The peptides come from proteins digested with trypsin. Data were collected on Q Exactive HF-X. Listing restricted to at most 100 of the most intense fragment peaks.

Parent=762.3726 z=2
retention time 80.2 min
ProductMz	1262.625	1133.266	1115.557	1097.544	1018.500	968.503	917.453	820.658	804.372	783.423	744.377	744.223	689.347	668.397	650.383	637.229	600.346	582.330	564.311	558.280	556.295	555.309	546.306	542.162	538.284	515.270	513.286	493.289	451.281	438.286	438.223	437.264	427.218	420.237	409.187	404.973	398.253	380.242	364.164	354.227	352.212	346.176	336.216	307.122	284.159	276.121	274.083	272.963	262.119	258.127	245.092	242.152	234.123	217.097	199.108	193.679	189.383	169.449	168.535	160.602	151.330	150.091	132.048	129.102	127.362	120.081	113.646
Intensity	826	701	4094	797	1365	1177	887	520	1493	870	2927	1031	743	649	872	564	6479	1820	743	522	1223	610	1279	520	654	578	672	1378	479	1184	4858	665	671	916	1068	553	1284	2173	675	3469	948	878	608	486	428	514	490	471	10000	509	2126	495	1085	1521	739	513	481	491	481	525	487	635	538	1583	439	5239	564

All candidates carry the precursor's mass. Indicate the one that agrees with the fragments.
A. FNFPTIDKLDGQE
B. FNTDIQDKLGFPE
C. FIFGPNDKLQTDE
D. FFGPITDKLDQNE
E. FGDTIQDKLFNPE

FNFPTIDKLDGQE, labeled A.

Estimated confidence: 0.99
Interpreted peaks: 120.081 [imm. F]; 234.123 [a2]; 245.092 [b2-17]; 262.119 [b2]; 276.121 [y2]; 346.176 [FPT internal]; 409.187 [b3]; 427.218 [PTID internal]; 555.309 [PTIDK internal]; 558.280 [y10^2+]; 668.397 [PTIDKL internal]; 689.347 [y6]; 804.372 [y7]; 917.453 [y8]; 1018.500 [y9]; 1097.544 [y10-18]; 1115.557 [y10]; 1262.625 [y11]